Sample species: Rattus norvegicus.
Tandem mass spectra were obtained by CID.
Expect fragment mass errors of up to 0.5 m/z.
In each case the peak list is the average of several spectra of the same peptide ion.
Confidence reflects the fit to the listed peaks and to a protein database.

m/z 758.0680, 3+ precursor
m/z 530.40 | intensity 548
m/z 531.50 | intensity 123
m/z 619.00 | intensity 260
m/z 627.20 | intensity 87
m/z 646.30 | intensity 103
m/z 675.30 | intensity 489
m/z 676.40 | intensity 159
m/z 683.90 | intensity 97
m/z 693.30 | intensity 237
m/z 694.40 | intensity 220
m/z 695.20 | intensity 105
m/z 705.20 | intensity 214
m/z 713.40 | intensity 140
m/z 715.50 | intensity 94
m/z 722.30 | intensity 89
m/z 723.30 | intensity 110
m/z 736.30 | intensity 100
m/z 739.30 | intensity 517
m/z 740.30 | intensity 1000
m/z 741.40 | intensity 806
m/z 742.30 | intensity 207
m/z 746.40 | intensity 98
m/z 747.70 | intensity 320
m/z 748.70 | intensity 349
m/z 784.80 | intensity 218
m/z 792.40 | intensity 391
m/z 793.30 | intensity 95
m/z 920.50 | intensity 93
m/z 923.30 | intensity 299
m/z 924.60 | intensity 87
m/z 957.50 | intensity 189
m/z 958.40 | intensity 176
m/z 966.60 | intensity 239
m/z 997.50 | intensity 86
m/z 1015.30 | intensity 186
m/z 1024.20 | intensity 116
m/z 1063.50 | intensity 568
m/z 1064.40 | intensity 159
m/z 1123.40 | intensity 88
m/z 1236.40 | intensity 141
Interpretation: LLNPEVEAEQILMSPNSFIK (confidence 0.90)
Mods: none
Calculated mass: 2271.1821 Da
Cleavages seen: 8 of 19
Protein match: Nuclear pore membrane glycoprotein 210 (Nup210, P11654)
Protein's organism: Rattus norvegicus
Order not shown by the fragments: L1-N3, P4-E7, A8-Q10, P15-I19
Assigned peaks:
619.00 b11^2
675.30 b12^2
705.20 y6
739.30 y13^2
784.80 b14^2
792.40 y7
793.30 y7 13C
923.30 y8
924.60 b17-18^2
957.50 y17-18^2
966.60 y17^2
1063.50 b19^2
1123.40 b10
1236.40 b11